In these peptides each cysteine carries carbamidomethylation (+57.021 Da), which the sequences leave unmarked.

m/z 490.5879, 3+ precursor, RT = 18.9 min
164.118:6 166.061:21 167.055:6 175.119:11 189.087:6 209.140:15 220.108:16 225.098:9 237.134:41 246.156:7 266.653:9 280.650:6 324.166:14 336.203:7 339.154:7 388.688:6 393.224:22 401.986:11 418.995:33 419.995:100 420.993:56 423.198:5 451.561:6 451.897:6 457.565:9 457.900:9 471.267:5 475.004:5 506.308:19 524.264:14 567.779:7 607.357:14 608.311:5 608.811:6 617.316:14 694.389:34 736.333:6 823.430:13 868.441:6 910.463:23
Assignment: VHVSHSESTLFAR
How sure: high
Runners-up: none close
Modifications: none | Monoisotopic mass: 1468.7423 Da | Neutral mass: 1468.742 Da
Assigned peaks: 175.119 -> y1, 246.156 -> y2, 393.224 -> y3, 506.308 -> y4, 607.357 -> y5, 694.389 -> y6, 823.430 -> y7, 910.463 -> y8, 524.264 -> y9++, 567.779 -> y10++, 617.316 -> y11++, 457.565 -> y12+++, 237.134 -> b2, 336.203 -> b3, 280.650 -> b5++, 324.166 -> b6++, 388.688 -> b7++, 608.311 -> y11-H2O++, 423.198 -> b8-H2O++, 209.140 -> a2, 189.087 -> int(ST), 225.098 -> int(SH), 457.900 -> y12+++ isotope, 608.811 -> y11-H2O++ isotope

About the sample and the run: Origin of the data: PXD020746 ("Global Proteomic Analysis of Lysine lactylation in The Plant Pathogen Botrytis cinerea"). Sample details: organism: Botrytis cinerea; strain: B05.10; material: mycelium; genotype: wild type; medium: YEPD; extract: anti-lactyllysine enriched tryptic peptides. Proteins were proteolysed with trypsin. Acquisition: HCD on Q Exactive HF.